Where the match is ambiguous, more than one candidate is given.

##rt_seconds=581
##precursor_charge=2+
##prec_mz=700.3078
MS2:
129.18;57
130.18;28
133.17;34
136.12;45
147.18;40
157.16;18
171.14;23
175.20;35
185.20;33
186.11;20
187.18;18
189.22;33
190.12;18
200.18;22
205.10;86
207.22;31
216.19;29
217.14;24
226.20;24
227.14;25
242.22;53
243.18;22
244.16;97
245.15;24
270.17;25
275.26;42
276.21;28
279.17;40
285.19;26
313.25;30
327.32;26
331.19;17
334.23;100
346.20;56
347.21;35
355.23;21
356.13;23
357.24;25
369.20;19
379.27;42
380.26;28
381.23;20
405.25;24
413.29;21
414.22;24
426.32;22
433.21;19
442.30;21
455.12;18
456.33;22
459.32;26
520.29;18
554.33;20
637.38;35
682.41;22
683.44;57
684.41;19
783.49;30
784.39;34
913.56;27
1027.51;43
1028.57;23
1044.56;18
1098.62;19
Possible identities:
1) STNANETTSDFGR (confidence 0.90)
PTMs: none
Molecular formula: C55H86N18O25
Monoisotopic mass: 1398.6012 Da
Error: -0.1 ppm
Explained intensity: 19%
Backbone bonds with an ion: 5 of 12
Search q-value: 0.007
Measured neutral mass: 1398.601 Da
Stretches of unproven order: S1-T2, N3-E6, T8-D10, F11-G12
Fragment matches:
y1-H2O: 157.16
b2-H2O: 171.14
y1: 175.20
b2: 189.22
a3: 275.26
b3-H2O: 285.19
a4: 346.20
b4-H2O: 356.13
b4-NH3: 357.24
y3: 379.27
y6: 682.41
y7: 783.49

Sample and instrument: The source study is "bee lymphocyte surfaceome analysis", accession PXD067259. Derived from Apis mellifera. Proteins were digested with trypsin. Mass spectrometer: Orbitrap Exploris 240. Fragmentation method: HCD. Low-resolution MS/MS; allow 0.5 m/z on fragment masses.